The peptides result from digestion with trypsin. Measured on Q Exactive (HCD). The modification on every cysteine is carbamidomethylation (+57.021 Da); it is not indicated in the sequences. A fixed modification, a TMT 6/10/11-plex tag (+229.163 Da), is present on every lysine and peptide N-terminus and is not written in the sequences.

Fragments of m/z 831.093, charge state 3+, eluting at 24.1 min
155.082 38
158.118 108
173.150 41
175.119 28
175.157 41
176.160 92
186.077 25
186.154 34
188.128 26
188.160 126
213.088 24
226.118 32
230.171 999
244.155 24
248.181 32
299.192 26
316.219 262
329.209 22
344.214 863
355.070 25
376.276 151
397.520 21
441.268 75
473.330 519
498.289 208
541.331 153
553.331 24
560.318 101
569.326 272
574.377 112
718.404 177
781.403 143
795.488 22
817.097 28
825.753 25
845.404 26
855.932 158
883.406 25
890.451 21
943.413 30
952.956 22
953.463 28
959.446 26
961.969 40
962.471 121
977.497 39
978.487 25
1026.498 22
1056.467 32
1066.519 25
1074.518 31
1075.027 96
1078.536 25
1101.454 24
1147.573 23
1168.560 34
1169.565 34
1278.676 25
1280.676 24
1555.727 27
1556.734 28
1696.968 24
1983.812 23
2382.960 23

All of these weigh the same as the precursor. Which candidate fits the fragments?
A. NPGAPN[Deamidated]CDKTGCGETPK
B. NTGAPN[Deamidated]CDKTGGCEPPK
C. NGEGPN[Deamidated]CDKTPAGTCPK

A, namely NPGAPN[Deamidated]CDKTGCGETPK.

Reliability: 99%
Assigned peaks:
230.171	whole tag
344.214	b1
473.330	y2
569.326	b4
316.219	a1
498.289	b3
718.404	y9^2
855.932	y11^2
541.331	a4
376.276	y1
781.403	b6
574.377	y3
441.268	b2
961.969	y13^2
977.497	y7
155.082	internal PG
226.118	internal PGA
1056.467	b8
1074.518	y16^2
953.463	y13-NH3^2
845.404	internal PN[Deamidated]CDK
959.446	b14^2
1078.536	y8
213.088	internal PN[Deamidated]